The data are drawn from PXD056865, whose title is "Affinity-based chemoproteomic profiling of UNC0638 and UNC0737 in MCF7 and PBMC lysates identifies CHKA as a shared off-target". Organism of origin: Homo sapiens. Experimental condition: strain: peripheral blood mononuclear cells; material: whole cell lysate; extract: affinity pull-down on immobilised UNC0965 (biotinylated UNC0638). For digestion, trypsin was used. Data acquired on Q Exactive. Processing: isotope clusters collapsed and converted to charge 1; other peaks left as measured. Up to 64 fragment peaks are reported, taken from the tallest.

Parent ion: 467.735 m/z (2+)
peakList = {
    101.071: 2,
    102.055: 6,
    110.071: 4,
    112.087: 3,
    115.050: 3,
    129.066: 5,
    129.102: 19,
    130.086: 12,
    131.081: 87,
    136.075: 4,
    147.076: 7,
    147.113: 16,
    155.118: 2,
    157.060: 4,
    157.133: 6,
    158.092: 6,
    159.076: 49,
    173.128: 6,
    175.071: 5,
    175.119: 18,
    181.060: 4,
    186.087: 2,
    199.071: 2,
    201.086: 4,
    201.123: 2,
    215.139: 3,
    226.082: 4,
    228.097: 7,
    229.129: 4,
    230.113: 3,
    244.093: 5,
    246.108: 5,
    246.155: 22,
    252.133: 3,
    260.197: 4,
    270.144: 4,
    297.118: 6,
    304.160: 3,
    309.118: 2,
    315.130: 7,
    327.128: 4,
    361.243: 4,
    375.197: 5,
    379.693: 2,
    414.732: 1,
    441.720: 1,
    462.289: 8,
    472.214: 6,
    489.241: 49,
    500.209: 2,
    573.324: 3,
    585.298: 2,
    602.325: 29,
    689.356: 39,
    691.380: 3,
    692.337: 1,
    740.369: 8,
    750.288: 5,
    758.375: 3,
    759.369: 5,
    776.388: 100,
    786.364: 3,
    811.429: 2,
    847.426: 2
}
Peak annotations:
175.119  y1 +R
246.155  y2 +A
375.197  y3 +E
489.241  y4 +N
602.325  y5 +I
689.356  y6 +S
776.388  y7 +S
847.426  y8 +A
159.076  b2 +SA
246.108  b3 +S
158.092  y1-NH3
229.129  y2-NH3
472.214  y4-NH3
585.298  y5-NH3
758.375  y7-H2O
759.369  y7-NH3
379.693  y7-H2O(2+)
228.097  b3-H2O
315.130  b4-H2O
131.081  a2
147.076  internal SS-CO
157.060  internal SS-H2O
173.128  internal SI-CO
175.071  internal SS
201.086  internal EA
201.123  internal SI
226.082  internal NE-H2O
244.093  internal NE
102.055  E immonium
112.087  R-NH3 immonium
Interpretation: SASSINEAR - highly likely
Molecular formula: C36H63N13O16
Monoisotopic mass: 933.4516 Da
Intensity explained: 76%
Bonds covered: 8 of 8
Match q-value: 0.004
Organism: Homo sapiens
Observed mass: 933.455 Da
Specificity: one end was not made by the enzyme